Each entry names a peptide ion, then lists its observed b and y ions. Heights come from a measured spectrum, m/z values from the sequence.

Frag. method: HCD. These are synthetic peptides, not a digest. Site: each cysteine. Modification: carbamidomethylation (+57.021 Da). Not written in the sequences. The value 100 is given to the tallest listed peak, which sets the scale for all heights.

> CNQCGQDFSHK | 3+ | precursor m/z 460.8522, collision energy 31
147.11 41 y1
259.64 15 y4^2+
275.08 43 b2
284.17 38 y2
317.15 18 y5^2+
371.20 53 y3
403.14 50 b3
409.69 20 y7^2+
489.71 17 y8^2+
518.27 57 y4
563.17 17 b4
620.19 17 b5
633.30 100 y5
818.38 27 y7
863.28 6 b7
978.41 8 y8

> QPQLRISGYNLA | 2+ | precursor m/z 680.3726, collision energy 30
203.14 30 y2
317.18 6 y3
354.18 3 b3
440.75 2 b8^2+
467.26 3 b4
522.29 11 b9^2+
579.31 25 b10^2+
623.36 14 b5
635.85 26 b11^2+
736.45 15 b6
823.48 16 b7
880.50 18 b8
893.48 6 y8
1006.57 2 y9
1043.56 47 b9
1157.61 100 b10

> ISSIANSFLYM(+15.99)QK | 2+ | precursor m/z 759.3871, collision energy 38
147.11 23 y1
201.12 84 b2
275.17 36 y2
288.16 52 b3
422.21 100 y3
423.21 11 y6^2+
472.28 2 b5
585.27 84 y4
698.35 36 y5
845.42 20 y6
932.45 20 y7
1046.50 20 y8
1117.53 20 y9

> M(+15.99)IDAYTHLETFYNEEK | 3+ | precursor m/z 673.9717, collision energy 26
147.11 4 y1
261.13 12 b2
276.16 5 y2
376.15 6 b3
424.68 4 b7^2+
447.19 1 b4
481.23 2 b8^2+
519.24 4 y4
545.75 3 b9^2+
655.31 9 y10^2+
682.30 8 y5
705.83 9 y11^2+
787.36 10 y12^2+
822.88 20 y13^2+
829.37 6 y6
880.39 100 y14^2+
930.42 11 y7
936.94 11 y15^2+
1059.46 12 y8
1090.49 1 b9
1172.55 8 y9
1309.61 2 y10

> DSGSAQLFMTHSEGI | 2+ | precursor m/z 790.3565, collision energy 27
132.10 6 y1
189.12 14 y2
203.07 15 b2
260.09 6 b3
347.12 28 b4
405.20 3 y4
418.16 23 b5
542.26 30 y5
546.22 29 b6
581.78 4 y10^2+
617.30 3 y11^2+
643.30 39 y6
659.30 42 b7
696.30 5 b13^2+
774.35 65 y7
806.37 19 b8
921.41 100 y8
937.41 4 b9
1034.50 60 y9
1162.56 28 y10
1233.59 17 y11
1320.63 5 y12
1391.59 3 b13

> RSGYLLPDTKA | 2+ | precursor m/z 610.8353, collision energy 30
218.15 24 y2
319.20 46 y3
434.22 3 y4
464.23 4 b4
502.26 1 b9^2+
531.28 29 y5
566.31 3 b10^2+
577.31 20 b5
644.36 5 y6
690.39 100 b6
787.45 1 b7
902.47 85 b8
1003.52 33 b9

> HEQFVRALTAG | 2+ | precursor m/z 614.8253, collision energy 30
147.08 7 y2
248.12 5 y3
267.11 98 b2
395.17 9 b3
399.21 4 b6^2+
434.72 12 b7^2+
491.27 30 b8^2+
541.79 43 b9^2+
577.31 26 b10^2+
588.35 13 y6
641.30 6 b5
687.41 11 y7
797.41 3 b6
834.48 32 y8
868.44 4 b7
962.54 100 y9
981.53 7 b8
1082.57 3 b9
1091.58 71 y10